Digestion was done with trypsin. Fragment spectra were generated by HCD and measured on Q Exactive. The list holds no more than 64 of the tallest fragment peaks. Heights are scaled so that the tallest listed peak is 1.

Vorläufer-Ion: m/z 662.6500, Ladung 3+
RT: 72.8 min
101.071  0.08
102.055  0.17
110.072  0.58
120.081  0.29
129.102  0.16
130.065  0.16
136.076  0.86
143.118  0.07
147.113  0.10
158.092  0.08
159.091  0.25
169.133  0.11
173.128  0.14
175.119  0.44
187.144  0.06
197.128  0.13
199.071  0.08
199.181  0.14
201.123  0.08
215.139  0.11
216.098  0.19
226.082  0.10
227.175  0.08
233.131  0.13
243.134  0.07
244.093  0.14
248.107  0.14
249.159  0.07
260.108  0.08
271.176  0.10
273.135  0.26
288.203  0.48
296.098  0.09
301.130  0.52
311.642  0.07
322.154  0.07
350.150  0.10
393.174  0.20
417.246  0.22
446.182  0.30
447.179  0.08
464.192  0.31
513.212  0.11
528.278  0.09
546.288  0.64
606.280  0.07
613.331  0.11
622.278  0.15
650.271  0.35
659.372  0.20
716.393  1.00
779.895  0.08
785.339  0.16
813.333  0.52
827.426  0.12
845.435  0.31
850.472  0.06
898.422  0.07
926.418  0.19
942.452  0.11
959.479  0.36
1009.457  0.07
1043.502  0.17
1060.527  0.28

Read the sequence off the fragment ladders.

In neutral form, the 3+ precursor at m/z 662.6500 has a mass of 1984.928 Da.

y ions in order from the C-terminus, measured from water plus a proton (19.018):
y1 175.119: +156.101 = R
y2 288.203: +113.084 = L/I
y3 417.246: +129.043 = E
y4 546.288: +129.042 = E
y5 659.372: +113.084 = L/I
y6 716.393: +57.021 = G
y7 845.435: +129.042 = E
y8 959.479: +114.044 = N
y9 1060.527: +101.048 = T
Step from the last y ion to MH+: 925.41 = a gap, not read here

b ladder, read from the N-terminal end, beginning with a proton (1.007):
b2 301.130: +300.123 = a gap, perhaps H + Y, or N + W
b3 464.192: +163.062 = Y
b4 650.271: +186.079 = W
b5 813.333: +163.062 = Y
b6 926.418: +113.085 = L/I

Putting the steps together: [300.123]YWYLTNEGLEELR. This is not a full sequence. Any L could be I.

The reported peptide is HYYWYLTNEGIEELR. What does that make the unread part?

HY weighs 300.122, for the gap of 300.123.
Total: 1984.932 Da calculated, 1984.928 Da from the precursor.

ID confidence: very high, 99%
Fragment annotation: 716.393 y6; 136.076 Imm-Y; 546.288 y4; 110.072 Imm-H; 301.130 b2; 813.333 b5; 288.203 y2; 175.119 y1; 959.479 y8; 650.271 b4; 845.435 y7; 464.192 b3; 446.182 b3-H2O; 1060.527 y9; 273.135 a2; 159.091 Imm-W; 417.246 y3; 659.372 y5; 926.418 b6; 216.098 TN internal; 1043.502 y9-NH3; 102.055 Imm-E; 785.339 a5; 622.278 a4; 244.093 NE internal; 197.128 LT-H2O internal; 827.426 y7-H2O; 215.139 LT internal; 942.452 y8-NH3; 513.212 YYW internal; 350.150 YW internal; 226.082 NE-H2O internal; 271.176 y2-NH3; 528.278 y4-H2O; 158.092 y1-NH3; 1009.457 b7-H2O; 322.154 YW-CO internal; 243.134 IE internal; 898.422 a6; 187.144 LT-CO internal